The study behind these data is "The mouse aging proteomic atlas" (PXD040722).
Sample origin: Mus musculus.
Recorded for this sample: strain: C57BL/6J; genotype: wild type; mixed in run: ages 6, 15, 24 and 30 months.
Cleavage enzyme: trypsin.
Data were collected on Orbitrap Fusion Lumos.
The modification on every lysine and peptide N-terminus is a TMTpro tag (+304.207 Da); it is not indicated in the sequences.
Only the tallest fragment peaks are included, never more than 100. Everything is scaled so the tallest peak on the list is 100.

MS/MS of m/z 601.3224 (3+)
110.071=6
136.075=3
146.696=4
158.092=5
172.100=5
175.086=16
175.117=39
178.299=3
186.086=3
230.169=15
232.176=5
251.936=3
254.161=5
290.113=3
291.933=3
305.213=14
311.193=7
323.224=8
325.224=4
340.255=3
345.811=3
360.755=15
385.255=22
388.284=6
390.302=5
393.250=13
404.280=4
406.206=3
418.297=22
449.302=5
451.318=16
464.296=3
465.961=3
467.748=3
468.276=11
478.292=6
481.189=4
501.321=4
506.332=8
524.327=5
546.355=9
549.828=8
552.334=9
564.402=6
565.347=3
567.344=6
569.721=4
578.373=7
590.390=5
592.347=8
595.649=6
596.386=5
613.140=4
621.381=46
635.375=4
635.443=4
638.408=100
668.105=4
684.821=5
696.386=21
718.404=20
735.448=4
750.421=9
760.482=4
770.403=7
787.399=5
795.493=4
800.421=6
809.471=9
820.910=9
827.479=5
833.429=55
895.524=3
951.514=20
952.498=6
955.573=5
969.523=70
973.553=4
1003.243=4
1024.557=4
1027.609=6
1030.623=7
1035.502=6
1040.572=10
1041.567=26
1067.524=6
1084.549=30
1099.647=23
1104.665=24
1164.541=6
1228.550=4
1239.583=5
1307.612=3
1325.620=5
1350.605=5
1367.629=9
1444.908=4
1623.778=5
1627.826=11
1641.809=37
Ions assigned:
  175.117 y(1) +R
  385.255 y(3) +PL
  638.408 y(5) +PR
  969.523 y(7) +W(+15.99)E
  1084.549 y(8) +D
  418.297 b(1) +I
  546.355 b(2) +Q
  718.404 b(4) +GD
  833.429 b(5) +D
  1035.502 b(6) +W(+15.99)
  1164.541 b(7) +E
  1627.826 b(11)
  158.092 y(1)-NH3
  524.327 y(4)-NH3
  621.381 y(5)-NH3
  311.193 y(5)-NH3²⁺
  750.421 y(6)-NH3
  951.514 y(7)-H2O
  952.498 y(7)-NH3
  1067.524 y(8)-NH3
  1367.629 y(11)-NH3
  390.302 a(1)
  595.649 parent-NH3³⁺
  186.086 int QG
  254.161 int PR
  464.296 int PRPL
  305.213 whole tag
Peptide: IQGDDW(+15.99)EPRPLR, 90%
Elemental formula: C73[13C]7H125N21[15N]2O24
Mass error: +0.6 ppm
Explained intensity: 51%
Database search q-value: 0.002
Protein: BAG family molecular chaperone regulator 3 (Bag3, Q9JLV1)
Position in protein: 256-267
Species: Mus musculus
Measured neutral mass: 1800.945 Da